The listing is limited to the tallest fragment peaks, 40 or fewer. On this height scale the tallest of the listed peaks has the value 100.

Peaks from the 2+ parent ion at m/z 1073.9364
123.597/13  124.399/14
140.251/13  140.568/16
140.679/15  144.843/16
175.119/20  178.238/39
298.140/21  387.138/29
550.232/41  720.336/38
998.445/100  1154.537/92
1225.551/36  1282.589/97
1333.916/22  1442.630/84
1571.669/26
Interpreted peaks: 175.119 -> y1; 550.232 -> y4; 720.336 -> y6; 998.445 -> y8; 1154.537 -> y10; 1225.551 -> y11; 1282.589 -> y12; 1442.630 -> y13
Call: EC(cam)TGEQC(cam)GAGVFMAVMEDR (90%)
Calculated mass: 2145.8588 Da; Precursor error: -0.2 ppm; Share of listed intensity explained: 69%; Bonds covered: 8 of 18; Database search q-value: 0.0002

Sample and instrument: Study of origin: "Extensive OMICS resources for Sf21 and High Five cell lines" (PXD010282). Organisms in this study: Spodoptera frugiperda and Trichoplusia ni. Recorded for this sample: strain: High Five; material: cells; extract: tryptic peptides, high pH reversed-phase prefractionated; method: MaxQuant Andromeda peak list, HCD FTMS. The proteins were cleaved with trypsin. Where isotope peaks gave a fragment's charge, it was converted to its singly charged m/z.